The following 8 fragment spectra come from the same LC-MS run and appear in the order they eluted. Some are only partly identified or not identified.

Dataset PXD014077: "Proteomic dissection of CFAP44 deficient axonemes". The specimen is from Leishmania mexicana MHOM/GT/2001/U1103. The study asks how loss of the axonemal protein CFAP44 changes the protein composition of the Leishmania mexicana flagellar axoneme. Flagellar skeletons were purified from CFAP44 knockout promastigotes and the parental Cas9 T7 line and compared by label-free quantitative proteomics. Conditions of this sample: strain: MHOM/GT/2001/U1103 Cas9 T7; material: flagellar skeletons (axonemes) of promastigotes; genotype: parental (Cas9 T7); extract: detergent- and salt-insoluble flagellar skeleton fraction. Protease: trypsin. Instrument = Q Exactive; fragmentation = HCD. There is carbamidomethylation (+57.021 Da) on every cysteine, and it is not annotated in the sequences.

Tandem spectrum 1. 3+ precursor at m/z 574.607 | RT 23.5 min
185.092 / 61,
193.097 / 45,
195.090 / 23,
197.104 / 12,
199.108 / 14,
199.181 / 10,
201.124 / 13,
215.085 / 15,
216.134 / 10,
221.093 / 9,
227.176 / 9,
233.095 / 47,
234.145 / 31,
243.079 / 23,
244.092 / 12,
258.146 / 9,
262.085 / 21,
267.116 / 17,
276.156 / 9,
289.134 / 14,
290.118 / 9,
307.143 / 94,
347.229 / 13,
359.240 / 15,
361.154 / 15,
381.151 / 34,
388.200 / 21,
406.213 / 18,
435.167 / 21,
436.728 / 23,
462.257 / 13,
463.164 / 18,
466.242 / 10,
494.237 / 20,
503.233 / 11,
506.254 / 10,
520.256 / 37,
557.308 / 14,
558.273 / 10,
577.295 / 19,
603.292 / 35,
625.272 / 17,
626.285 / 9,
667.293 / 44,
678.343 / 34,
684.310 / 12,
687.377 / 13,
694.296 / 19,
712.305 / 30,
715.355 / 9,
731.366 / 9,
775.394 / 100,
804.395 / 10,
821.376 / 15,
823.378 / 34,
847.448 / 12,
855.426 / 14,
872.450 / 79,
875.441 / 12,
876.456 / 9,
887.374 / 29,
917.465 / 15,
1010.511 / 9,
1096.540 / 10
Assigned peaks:
mz,ion
195.090,b2
244.092,GAD internal
381.151,b4
388.200,y7(2+)
436.728,y8(2+)
466.242,a5
494.237,b5
506.254,y4
577.295,y5
625.272,b6
678.343,y6
684.310,a7
694.296,b7-18
712.305,b7
775.394,y7
855.426,y8-17
872.450,y8
1096.540,y10
Ranked matches:
1. HGADLMSHPPTATTER at M+1 | firm, 99%
Protein match: Uncharacterized protein (LMXM_29_2390, E9B112); Residues: 856-871; Observed mass: 1720.799 Da (M+1 peak)

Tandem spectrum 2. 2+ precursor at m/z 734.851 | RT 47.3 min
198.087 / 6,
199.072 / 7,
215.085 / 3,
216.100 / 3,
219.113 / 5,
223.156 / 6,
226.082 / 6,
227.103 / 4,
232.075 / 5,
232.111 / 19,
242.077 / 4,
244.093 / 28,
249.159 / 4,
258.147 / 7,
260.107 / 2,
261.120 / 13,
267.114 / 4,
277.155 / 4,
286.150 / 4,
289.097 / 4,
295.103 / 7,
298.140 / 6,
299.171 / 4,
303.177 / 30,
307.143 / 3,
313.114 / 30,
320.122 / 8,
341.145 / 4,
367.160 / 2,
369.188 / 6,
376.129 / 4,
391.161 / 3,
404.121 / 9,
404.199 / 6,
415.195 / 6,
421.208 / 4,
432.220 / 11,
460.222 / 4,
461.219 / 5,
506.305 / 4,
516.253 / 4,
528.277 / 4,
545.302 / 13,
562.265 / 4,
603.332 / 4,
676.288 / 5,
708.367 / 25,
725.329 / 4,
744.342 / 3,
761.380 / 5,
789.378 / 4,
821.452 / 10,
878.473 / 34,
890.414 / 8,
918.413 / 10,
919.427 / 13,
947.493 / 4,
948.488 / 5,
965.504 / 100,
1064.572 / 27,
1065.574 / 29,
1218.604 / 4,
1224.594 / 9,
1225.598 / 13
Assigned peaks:
mz,ion
216.100,a3
226.082,b3-18
232.075,AC internal
232.111,CV-28 internal
244.093,b3
249.159,LY-28 internal
258.147,SGL internal
260.107,CV internal
277.155,LY internal
286.150,y3-17
289.097,GAC internal
303.177,y3
376.129,a4
404.121,b4
415.195,y4-17
421.208,SGLY internal
432.220,y4
528.277,y5-17
545.302,y5
708.367,y6
821.452,y7
878.473,y8
947.493,y9-18
965.504,y9
1064.572,y10
1065.574,y10 iso1
1224.594,y11
1225.598,y11 iso1
Ranked matches:
1. DGACVSGLYLEGAR at M+1 | firm, 99%
Protein match: Dynein heavy chain (LMXM_33_3880, E9B5I1); Residues: 4546-4559; Observed mass: 1467.687 Da (M+1 peak)

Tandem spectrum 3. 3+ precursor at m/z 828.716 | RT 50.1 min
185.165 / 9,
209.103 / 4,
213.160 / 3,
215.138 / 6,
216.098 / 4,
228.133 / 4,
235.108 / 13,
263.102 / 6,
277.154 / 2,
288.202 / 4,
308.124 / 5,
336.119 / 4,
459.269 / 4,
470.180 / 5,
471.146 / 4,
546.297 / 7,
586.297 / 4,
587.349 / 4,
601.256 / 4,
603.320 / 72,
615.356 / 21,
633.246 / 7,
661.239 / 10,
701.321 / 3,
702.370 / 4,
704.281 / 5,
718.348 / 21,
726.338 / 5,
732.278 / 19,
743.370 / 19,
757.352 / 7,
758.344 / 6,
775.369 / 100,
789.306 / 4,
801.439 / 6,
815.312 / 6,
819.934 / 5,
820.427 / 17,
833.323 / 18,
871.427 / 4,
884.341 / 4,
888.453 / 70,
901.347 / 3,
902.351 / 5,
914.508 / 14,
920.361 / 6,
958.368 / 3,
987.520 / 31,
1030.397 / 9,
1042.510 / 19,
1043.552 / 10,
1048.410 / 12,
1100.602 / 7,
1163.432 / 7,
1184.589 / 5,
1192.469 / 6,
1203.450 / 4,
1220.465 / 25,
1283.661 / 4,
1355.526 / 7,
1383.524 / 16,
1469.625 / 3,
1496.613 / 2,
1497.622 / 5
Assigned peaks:
mz,ion
185.165,LV-28 internal
209.103,HA internal
213.160,LV internal
216.098,SQ internal
228.133,NI internal
235.108,a2
263.102,b2
277.154,YL internal
288.202,y2
336.119,N(+0.98)GY internal
459.269,y4
470.180,TCHA internal
546.297,y5
586.297,y6-17
603.320,y6
633.246,a5
661.239,b5
701.321,y7-17
704.281,a6
718.348,y7
732.278,b6
757.352,y8-18
758.344,y8-17
775.369,y8
815.312,b7-18
833.323,b7
871.427,y9-17
888.453,y9
902.351,b8-18
920.361,b8
987.520,y10
1030.397,b9-18
1048.410,b9
1100.602,y11
1163.432,b10
1192.469,a11
1203.450,b11-17
1220.465,b11
1355.526,a12
1383.524,b12
1496.613,b13
1497.622,b13 iso1
Ranked matches:
1. DFTCHATSQN(+0.98)GYLVIGDGSGNIR at M+1 | good, 90%
Protein match: Vacuolar import/degradation Vid27 C-terminal domain-containing protein (LMXM_17_0640, E9AR41); Residues: 342-364; Observed mass: 2483.126 Da (M+1 peak)

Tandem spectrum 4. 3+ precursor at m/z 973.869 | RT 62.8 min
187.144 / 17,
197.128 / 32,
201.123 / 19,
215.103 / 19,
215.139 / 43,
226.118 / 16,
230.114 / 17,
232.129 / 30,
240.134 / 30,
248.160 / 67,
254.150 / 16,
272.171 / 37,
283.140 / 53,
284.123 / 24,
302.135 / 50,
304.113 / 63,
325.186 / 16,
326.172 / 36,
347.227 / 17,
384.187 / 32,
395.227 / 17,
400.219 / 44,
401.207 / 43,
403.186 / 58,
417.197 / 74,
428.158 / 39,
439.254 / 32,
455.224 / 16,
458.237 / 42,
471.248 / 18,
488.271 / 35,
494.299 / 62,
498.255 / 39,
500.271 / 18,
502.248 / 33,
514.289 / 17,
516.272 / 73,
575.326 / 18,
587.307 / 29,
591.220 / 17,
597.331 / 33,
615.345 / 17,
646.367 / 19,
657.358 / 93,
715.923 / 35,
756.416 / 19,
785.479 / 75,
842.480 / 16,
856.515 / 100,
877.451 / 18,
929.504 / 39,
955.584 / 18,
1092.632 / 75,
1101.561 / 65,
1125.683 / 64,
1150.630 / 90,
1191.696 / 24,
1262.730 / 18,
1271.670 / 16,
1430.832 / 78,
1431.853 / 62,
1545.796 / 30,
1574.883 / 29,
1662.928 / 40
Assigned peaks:
mz,ion
187.144,a2
197.128,b2-18
215.139,b2
230.114,AAS internal
240.134,PAA internal
248.160,y2
284.123,SDV-18 internal
302.135,SDV internal
304.113,TSD internal
326.172,PVE internal
347.227,y3
417.197,b4
439.254,PVEL internal
488.271,a5
498.255,b5-18
516.272,b5
575.326,PAAVHV internal
597.331,b6-18
615.345,b6
715.923,y14(2+)
785.479,y7
856.515,y8
955.584,y9
1092.632,y10
1191.696,y11
1262.730,y12
1430.832,y14
1574.883,y16
Ranked matches:
1. LTSDVVVATAASAASGSPAAVHVAPVELVTK at M+1 | good, 90%
Protein match: Uncharacterized protein (LMXM_27_1630, E9AZ66); Residues: 17-47; Observed mass: 2918.585 Da (M+1 peak)

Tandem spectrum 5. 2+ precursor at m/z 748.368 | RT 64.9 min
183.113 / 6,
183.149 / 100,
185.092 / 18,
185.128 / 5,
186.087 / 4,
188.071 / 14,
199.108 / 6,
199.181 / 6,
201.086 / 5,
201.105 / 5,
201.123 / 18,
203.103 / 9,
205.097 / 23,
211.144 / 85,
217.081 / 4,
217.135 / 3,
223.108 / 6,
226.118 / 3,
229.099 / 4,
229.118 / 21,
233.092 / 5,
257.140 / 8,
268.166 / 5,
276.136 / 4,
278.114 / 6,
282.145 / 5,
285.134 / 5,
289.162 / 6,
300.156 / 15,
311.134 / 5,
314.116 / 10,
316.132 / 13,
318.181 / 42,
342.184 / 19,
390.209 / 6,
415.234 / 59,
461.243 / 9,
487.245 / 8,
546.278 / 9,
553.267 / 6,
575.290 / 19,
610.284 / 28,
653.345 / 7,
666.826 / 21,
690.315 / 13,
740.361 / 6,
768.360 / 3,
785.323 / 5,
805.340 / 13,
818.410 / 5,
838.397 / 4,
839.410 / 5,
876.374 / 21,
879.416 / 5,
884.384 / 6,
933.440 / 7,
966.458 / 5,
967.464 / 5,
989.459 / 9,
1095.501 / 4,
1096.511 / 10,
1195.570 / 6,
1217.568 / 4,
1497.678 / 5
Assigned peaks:
mz,ion
201.123,a2
229.118,b2
282.145,b3-18
300.156,b3
838.397,y6
966.458,y7
967.464,y7 iso1
1095.501,y8
1096.511,y8 iso1
Ranked matches:
1. VEAVEQAFQWMR at M+2 | good, 85%
Protein match: Mitochondrial oligo_U binding protein TBRGG1,putative (LMXM_29_0780, E9B0K5); Residues: 223-234; Observed mass: 1494.721 Da (M+2 peak)

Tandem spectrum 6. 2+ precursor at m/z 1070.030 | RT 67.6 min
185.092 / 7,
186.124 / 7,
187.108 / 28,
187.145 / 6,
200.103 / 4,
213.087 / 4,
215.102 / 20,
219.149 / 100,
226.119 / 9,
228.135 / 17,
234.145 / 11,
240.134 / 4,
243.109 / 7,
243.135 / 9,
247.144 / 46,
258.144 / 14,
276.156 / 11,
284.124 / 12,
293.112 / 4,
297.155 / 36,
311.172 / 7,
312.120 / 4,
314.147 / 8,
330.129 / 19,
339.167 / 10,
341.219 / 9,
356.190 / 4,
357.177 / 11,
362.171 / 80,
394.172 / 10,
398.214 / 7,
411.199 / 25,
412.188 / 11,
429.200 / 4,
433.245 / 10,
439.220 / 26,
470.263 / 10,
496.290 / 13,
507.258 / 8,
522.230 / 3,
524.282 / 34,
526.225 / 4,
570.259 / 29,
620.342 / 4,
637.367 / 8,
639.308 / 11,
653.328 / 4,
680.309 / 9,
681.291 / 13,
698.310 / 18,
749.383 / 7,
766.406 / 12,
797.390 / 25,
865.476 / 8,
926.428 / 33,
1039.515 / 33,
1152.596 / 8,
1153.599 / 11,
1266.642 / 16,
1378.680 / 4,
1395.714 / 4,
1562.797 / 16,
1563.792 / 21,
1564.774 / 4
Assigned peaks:
mz,ion
185.092,DP-28 internal
187.108,VD-28 internal
200.103,AQ internal
213.087,DP internal
215.102,VD internal
219.149,a2
228.135,NI internal
243.109,QN internal
243.135,IE internal
247.144,b2
258.144,y2-18
276.156,y2
284.124,DPA internal
293.112,YE internal
297.155,PAQ internal
314.147,AQN internal
330.129,DVD internal
339.167,EVQ-18 internal
341.219,NII internal
356.190,QNI internal
357.177,EVQ internal
362.171,b3
411.199,PAQN internal
429.200,VDVD internal
439.220,y3
470.263,NIIE internal
524.282,PAQNI internal
570.259,y4
637.367,PAQNII internal
680.309,y5-18
681.291,y5-17
797.390,y6
926.428,y7
1039.515,y8
1152.596,y9
1153.599,y9 iso1
1266.642,y10
1562.797,y13
1563.792,y13 iso1
Ranked matches:
1. FVDVDPAQNIIEVQMYEK at M+1 | firm, 99%
Protein match: C2 domain-containing protein (LMXM_14_1440, E9APZ2); Residues: 467-484; Observed mass: 2138.045 Da (M+1 peak)

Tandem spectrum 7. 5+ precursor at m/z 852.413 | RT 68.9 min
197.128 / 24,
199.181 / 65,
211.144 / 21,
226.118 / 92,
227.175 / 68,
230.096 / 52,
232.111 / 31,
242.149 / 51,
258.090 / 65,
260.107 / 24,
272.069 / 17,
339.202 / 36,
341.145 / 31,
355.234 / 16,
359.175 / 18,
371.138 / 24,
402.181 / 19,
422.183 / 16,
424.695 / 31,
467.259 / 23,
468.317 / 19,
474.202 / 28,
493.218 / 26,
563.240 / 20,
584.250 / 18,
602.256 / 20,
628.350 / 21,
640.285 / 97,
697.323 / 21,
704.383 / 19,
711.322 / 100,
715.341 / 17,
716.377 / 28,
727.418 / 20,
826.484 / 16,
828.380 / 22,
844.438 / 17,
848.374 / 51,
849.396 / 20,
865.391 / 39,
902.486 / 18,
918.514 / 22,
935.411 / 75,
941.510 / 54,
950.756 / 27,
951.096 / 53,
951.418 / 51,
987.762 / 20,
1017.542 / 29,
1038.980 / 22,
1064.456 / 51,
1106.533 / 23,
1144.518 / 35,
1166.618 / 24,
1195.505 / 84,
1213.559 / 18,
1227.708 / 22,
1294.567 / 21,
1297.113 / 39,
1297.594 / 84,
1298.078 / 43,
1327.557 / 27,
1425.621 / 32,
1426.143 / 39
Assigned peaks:
mz,ion
199.181,a2
226.118,PQ internal
227.175,b2
230.096,PC-28 internal
232.111,CV-28 internal
242.149,LQ internal
258.090,PC internal
260.107,CV internal
339.202,PQL internal
341.145,DPQ internal
355.234,LLQ internal
359.175,CVV internal
402.181,LQC internal
422.183,y3
424.695,y7(2+)
467.259,PQLQ internal
468.317,b4
474.202,CVVD internal
493.218,y4
563.240,PCPAH internal
628.350,b5
640.285,y5
711.322,y6
727.418,b6
826.484,b7
848.374,y7
935.411,y8
941.510,b8
950.756,y24(3+)
951.096,y24(3+) iso1
951.418,y16-18(2+)
1064.456,y9
1144.518,y19(2+)
1166.618,b10
1195.505,y10
1294.567,y11
1425.621,y24(2+)
Ranked matches:
1. LLLQCVVDPQLQPCPAHPDRAVEYYVMESHAFACSR at M+1 | firm, 98%
Protein match: Uncharacterized protein (LMXM_06_0330, E9AKR1); Residues: 729-764; Observed mass: 4257.029 Da (M+1 peak)

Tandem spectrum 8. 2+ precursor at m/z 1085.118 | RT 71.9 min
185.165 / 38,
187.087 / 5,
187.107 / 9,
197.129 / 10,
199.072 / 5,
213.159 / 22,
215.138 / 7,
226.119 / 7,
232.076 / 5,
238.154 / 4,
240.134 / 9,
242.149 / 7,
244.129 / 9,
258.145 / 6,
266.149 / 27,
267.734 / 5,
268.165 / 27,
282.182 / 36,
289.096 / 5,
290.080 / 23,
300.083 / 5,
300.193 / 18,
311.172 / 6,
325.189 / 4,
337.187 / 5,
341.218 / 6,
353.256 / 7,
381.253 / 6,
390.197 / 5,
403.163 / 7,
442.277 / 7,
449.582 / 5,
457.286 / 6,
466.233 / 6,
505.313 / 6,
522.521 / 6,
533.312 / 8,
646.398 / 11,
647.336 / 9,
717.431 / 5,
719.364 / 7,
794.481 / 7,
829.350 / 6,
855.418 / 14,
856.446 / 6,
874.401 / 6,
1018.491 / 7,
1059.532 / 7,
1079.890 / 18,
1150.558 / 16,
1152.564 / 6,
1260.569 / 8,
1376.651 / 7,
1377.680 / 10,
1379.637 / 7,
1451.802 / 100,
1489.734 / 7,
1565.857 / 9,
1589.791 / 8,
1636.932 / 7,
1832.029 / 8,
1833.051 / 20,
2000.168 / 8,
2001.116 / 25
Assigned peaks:
mz,ion
238.154,a3
240.134,APA internal
266.149,b3
268.165,APV internal
282.182,ALP internal
311.172,APAA internal
337.187,b4
442.277,y4
505.313,a6
533.312,b6
717.431,b8
794.481,y8
1451.802,y15
1832.029,y19
2000.168,y21
Ranked matches:
1. APPAPVALPSPFASAPAALPAVR at M+1 | tentative, 60%
Observed mass: 2168.221 Da (M+1 peak)